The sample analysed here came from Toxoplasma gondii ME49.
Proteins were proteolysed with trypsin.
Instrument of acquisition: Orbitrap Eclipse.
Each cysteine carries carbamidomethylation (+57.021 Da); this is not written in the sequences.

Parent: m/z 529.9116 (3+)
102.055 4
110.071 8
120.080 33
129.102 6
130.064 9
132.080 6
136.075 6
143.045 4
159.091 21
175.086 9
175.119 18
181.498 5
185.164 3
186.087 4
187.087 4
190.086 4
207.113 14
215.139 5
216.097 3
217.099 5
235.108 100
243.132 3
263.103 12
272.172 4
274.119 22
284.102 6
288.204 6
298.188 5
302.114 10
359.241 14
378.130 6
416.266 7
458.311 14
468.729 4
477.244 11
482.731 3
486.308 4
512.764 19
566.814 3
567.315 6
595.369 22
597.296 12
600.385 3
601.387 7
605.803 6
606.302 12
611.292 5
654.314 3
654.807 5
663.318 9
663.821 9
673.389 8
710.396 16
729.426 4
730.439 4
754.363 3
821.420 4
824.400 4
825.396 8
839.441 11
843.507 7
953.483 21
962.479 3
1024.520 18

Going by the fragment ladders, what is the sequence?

For the precursor at m/z 529.9116 in charge state 3+, the neutral mass is 1586.713 Da.

Beginning at water plus a proton (19.018), read the y ions from the C-terminus:
y1 175.119: +156.101 = R
y2 288.204: +113.085 = L/I
y3 359.241: +71.037 = A
y4 458.311: +99.070 = V
y5 595.369: +137.058 = H
y6 710.396: +115.027 = D
y7 839.441: +129.045 = E
y8 953.483: +114.042 = N
y9 1024.520: +71.037 = A
What remains between the final y ion and the whole peptide (MH+)? 563.20 = a gap of unknown composition

For the b series, read from the N-terminus and start from a proton (1.007):
b2 263.103: +262.096 = a gap that fits D + F, or M + M (order open)
b3 378.130: +115.027 = D

b 378.130 plus y 1024.520 differs from the neutral mass plus two protons by 186.08 = W

Partial sequence: <gap 262.096>DWANEDHVALR. Any L could be I.

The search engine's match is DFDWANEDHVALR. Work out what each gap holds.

- DF: calculated 262.095, observed 262.096
Its calculated mass is 1586.711 Da, and the precursor gives 1586.713.

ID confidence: 99%
Peak labels:
a2 235.108
immonium F 120.080
internal DW-28 274.119
y5 595.369
y8 953.483
immonium W 159.091
y9^2 512.764
y1 175.119
y9 1024.520
y6 710.396
y4 458.311
y3 359.241
y10-17^2 597.296
b2 263.103
y8^2 477.244
y7 839.441
internal DW 302.114
y11^2 M+1 663.821
y11^2 663.318
immonium H 110.071
y10^2 605.803
y2 288.204
b3 378.130
y5^2 298.188
y11-17^2 654.807
y8-17^2 468.729
internal AN 186.087
immonium E 102.055
y7-18 821.420
y11-18^2 654.314